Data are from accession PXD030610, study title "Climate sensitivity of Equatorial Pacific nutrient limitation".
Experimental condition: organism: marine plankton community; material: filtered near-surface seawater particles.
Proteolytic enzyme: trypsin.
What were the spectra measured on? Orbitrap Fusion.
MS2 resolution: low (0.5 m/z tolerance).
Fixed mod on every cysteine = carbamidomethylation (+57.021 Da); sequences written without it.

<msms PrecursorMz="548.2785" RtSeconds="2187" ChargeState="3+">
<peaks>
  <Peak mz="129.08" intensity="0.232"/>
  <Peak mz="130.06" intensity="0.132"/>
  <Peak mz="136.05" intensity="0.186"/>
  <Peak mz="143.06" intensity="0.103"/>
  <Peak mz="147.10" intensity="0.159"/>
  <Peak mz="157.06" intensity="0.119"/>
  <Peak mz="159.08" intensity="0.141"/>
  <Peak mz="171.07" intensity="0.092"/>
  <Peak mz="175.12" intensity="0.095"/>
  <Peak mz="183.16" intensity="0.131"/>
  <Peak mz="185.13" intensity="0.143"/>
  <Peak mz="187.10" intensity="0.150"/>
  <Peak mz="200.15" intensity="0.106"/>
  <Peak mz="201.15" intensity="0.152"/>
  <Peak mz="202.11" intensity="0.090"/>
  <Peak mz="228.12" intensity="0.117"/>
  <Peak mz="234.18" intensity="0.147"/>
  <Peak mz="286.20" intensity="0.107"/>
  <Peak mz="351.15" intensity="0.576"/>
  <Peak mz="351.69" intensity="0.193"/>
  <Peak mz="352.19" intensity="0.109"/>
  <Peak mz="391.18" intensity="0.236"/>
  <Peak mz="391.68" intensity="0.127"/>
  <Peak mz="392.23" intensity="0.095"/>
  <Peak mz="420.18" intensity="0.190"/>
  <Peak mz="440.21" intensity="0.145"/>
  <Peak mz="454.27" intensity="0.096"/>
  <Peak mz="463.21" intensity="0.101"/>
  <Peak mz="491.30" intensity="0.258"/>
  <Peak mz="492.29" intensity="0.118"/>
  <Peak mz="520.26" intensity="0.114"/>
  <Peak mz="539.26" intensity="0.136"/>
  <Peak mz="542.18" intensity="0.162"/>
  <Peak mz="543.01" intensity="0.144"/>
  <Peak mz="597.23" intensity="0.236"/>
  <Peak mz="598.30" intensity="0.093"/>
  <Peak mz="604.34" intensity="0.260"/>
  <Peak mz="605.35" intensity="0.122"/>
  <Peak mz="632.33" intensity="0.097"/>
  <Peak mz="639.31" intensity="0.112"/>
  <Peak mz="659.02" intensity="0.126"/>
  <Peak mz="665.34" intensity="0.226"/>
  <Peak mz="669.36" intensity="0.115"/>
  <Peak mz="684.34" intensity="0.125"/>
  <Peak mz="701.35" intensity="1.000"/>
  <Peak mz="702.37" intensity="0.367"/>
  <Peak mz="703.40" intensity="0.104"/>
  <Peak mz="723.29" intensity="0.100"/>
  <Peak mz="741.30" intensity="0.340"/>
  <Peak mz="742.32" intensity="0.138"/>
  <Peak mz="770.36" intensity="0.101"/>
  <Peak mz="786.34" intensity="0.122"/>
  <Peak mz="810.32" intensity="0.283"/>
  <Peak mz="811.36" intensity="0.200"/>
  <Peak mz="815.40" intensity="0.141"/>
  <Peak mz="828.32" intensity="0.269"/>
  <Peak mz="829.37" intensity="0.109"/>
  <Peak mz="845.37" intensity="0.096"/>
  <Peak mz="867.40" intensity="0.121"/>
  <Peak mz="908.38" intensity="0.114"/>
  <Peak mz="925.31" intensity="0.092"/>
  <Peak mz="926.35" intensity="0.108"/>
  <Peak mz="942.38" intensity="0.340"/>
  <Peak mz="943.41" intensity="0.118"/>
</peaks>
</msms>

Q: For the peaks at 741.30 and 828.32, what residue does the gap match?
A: The residue matching the gap of 87.02 is serine (S), residue mass 87.03.

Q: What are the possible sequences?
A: ERPVDSGSNPLAWSK
Posterior probability: 98%

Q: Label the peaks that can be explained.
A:
147.10 → y1
234.18 → y2
420.18 → y3
491.30 → y4
604.34 → y5
701.35 → y6
351.15 → y6(2+)
815.40 → y7
286.20 → b2
597.23 → b5
684.34 → b6
741.30 → b7
828.32 → b8
942.38 → b9
520.26 → b10(2+)
129.08 → y1-H2O
723.29 → b7-H2O
810.32 → b8-H2O
454.27 → a4
159.08 → imm(W)
598.30 → b5 13C
605.35 → y5 13C
702.37 → y6 13C
742.32 → b7 13C
829.37 → b8 13C
943.41 → b9 13C

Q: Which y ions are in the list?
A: y1, y2, y3, y4, y5, y6 and y7.

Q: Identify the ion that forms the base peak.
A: The signal at m/z 701.35 corresponds to y6, namely the last 6 residues (PLAWSK), charge 1+.

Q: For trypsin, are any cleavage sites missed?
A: No, none.

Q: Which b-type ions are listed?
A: b2, b5, b6, b7, b8, b9 and b10.